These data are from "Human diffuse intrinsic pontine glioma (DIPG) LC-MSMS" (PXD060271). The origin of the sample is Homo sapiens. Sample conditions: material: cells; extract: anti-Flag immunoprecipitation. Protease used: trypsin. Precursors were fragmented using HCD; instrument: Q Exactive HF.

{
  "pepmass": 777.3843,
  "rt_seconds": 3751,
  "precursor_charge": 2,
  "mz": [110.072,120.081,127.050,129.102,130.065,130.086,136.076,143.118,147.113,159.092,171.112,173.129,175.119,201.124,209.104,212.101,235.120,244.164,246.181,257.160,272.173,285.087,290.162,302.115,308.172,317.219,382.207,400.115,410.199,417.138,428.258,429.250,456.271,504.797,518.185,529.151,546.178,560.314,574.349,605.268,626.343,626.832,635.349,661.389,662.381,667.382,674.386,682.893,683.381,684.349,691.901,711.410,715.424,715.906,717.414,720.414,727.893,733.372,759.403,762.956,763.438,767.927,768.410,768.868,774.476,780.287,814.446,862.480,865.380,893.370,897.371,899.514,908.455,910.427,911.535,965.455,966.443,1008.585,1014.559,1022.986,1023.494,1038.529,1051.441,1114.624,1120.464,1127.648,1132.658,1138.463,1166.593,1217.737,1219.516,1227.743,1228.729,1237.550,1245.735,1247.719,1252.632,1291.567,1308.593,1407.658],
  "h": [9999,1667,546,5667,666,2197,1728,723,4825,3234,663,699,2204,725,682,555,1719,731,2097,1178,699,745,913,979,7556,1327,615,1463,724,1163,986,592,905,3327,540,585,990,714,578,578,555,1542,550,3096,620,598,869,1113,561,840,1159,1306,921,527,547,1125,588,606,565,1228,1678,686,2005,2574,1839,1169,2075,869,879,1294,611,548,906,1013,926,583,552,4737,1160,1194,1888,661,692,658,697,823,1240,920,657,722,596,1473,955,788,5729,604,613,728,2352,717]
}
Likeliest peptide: WDDEPHISASVAVK (prob. 99%)
Modified residues: none
Monoisotopic mass: 1552.7522 Da
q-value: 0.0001
From protein: Zinc finger protein 638 (ZNF638, Q14966)
Residues whose order the peaks leave open: none
Ions assigned: [(110.072, "immonium H"), (129.102, "y1-H2O"), (130.086, "y1-NH3"), (143.118, "int VA-CO"), (147.113, "y1"), (159.092, "immonium W"), (171.112, "int VA"), (173.129, "int IS-CO"), (201.124, "int IS"), (235.120, "int PH"), (246.181, "y2"), (302.115, "b2"), (317.219, "y3"), (417.138, "b3"), (456.271, "y9^2+"), (504.797, "y10^2+"), (518.185, "a4"), (546.178, "b4"), (560.314, "y11-H2O^2+"), (574.349, "y6"), (626.832, "y12^2+"), (661.389, "y7"), (684.349, "y13^2+"), (768.868, "precursor-NH3^2+"), (774.476, "y8"), (780.287, "b6"), (865.380, "a7"), (893.370, "b7"), (911.535, "y9"), (1008.585, "y10"), (1051.441, "b9"), (1120.464, "b10-H2O"), (1138.463, "b10"), (1219.516, "b11-H2O"), (1237.550, "b11"), (1252.632, "y12"), (1308.593, "b12"), (1407.658, "b13")]